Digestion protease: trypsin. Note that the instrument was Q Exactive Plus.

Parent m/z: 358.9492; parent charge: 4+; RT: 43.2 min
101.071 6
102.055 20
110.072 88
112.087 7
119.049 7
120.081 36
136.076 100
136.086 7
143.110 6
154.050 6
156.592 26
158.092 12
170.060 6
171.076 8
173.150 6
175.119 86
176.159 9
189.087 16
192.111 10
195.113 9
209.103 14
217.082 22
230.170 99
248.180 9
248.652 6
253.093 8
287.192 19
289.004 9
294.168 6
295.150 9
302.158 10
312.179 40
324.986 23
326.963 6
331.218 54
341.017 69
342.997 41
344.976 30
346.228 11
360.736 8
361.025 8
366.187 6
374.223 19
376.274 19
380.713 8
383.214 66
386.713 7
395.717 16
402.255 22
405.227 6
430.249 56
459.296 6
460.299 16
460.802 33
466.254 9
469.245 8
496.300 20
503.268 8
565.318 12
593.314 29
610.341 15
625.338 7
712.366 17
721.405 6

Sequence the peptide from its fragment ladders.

Charge 4+ and m/z 358.9492 put the neutral mass of the precursor at 1431.768 Da.

Reading from the C-terminal end, the y series starts at water plus a proton (19.018):
y1 175.119: +156.101 = R
y2 312.179: +137.060 = H
y3 383.214: +71.035 = A
y4 496.300: +113.086 = L/I
y5 625.338: +129.038 = E
y6 712.366: +87.028 = S
Beyond the last y ion, up to the whole peptide (MH+): 720.41 = a gap, left open

Combined: (720.41 Da)SELAHR. These steps give only the mass of each gap. I and L are not distinguished.

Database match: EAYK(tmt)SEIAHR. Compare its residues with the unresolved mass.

The gap of 720.41 is EAYK(tmt), calculated 720.401.
Calculated mass 1431.767 Da; observed 1431.768 Da.

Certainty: 99%
Peak assignments:
102.06: a1
110.07: imm. H
112.09: imm. R-NH3
136.08: imm. Y
156.59: y2²⁺
158.09: y1-NH3
175.12: y1
192.11: y3²⁺
230.17: cleaved tag
248.65: y4²⁺
294.17: y2-H2O
295.15: y2-NH3
312.18: y2
366.19: y3-NH3
383.21: y3
395.72: b5-H2O²⁺
469.25: b6²⁺
496.30: y4
625.34: y5
712.37: y6
721.41: b4